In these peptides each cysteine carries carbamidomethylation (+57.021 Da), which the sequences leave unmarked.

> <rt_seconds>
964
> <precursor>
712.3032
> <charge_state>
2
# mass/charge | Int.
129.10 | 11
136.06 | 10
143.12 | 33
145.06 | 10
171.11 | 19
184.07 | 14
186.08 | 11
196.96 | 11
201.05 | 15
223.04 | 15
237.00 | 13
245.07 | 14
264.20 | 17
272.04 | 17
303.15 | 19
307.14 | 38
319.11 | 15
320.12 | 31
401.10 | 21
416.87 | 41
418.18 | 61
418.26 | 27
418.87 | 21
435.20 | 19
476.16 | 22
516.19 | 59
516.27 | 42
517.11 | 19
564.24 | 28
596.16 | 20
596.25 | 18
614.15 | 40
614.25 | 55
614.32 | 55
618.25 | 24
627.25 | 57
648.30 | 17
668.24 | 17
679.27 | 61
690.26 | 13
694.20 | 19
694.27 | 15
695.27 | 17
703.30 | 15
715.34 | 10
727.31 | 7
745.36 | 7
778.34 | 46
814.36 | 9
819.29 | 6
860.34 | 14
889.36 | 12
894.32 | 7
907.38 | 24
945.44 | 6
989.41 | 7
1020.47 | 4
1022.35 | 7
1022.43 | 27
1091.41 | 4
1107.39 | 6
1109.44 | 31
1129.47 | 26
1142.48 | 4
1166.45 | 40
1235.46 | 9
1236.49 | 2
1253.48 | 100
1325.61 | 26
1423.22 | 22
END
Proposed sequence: AVSGSDEVDEQCK
ID confidence: 99%
Calculated monoisotopic mass: 1422.5933 Da; Precursor error: -1.0 ppm; Explained intensity: 43%; Cleavages seen: 10 of 12; Measured neutral mass: 1422.592 Da; Residues whose order the peaks leave open: A1-V2, C12-K13
Peaks accounted for:
ion	m/z
y1-H2O	129.10
a2	143.12
b2	171.11
y2	307.14
y3-NH3	418.18
y3	435.20
y4	564.24
y11-H2O^2	618.25
y11^2	627.25
y5	679.27
parent-H2O^2	703.30
b8-H2O	727.31
y6	778.34
y7-H2O	889.36
y7	907.38
b10	989.41
y8	1022.43
y9-H2O	1091.41
y9	1109.44
y10	1166.45
y11-H2O	1235.46
y11-NH3	1236.49
y11	1253.48

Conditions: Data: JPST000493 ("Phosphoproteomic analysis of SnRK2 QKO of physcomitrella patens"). Phosphopeptide analysis by LC-MS/MS on a TripleTOF 5600; identification with Mascot and label-free quantification with Skyline. Sample details: organism: Physcomitrella patens. The enzyme used for digestion was trypsin. The mass spectrometer used for acquisition was TripleTOF 5600.